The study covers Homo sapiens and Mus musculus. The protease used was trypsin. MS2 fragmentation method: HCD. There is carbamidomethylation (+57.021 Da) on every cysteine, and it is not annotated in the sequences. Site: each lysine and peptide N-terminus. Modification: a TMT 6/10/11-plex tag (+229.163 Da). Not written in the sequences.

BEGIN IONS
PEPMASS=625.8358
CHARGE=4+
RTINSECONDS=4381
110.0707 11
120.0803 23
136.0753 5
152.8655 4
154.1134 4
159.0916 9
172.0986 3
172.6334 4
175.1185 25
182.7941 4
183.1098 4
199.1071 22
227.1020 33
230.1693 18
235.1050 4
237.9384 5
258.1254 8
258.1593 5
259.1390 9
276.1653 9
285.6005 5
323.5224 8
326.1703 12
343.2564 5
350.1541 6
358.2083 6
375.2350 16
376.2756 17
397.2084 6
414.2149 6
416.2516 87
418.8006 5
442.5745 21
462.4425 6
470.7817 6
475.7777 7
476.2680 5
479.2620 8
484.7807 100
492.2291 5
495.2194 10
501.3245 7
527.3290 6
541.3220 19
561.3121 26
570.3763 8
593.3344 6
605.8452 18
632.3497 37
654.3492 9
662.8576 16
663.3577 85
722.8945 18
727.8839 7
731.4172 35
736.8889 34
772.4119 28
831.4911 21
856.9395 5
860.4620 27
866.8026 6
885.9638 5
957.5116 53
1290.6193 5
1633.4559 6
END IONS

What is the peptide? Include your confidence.
  EKN(+0.98)HIEDFAPEVAWVTR [98%]

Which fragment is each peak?
110.07 = H immonium | 120.08 = F immonium | 159.09 = W immonium | 175.12 = y1 | 199.11 = int(PE-CO) | 227.10 = int(PE) | 230.17 = cleaved tag | 258.13 = int(AW) | 259.14 = y2-NH3 | 276.17 = y2 | 323.52 = b4+++ | 326.17 = int(PEV) | 358.21 = y3-NH3 | 375.24 = y3 | 397.21 = int(APEV) | 416.25 = b3++ | 442.57 = b7+++ | 475.78 = b4-H2O++ | 476.27 = b4-NH3++ | 479.26 = y8++ | 484.78 = b4++ | 495.22 = int(N(+0.98)HIE) | 541.32 = b5++ | 561.31 = y4 | 605.85 = b6++ | 632.35 = y5 | 654.35 = b7-H2O++ | 663.36 = b7++ | 727.88 = b8-H2O++ | 731.42 = y6 | 736.89 = b8++ | 772.41 = b9++ | 831.49 = b3 | 860.46 = y7 | 957.51 = y8

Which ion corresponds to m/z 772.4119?
You are looking at b9++ at m/z 772.4119, which corresponds to the first 9 residues (EKNHIEDFA), charge 2+.

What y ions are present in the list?
y1, y2, y3, y4, y5, y6, y7 and y8.

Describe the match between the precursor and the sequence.
Referenced to the computed m/z of 625.8364, the error is -0.9 ppm.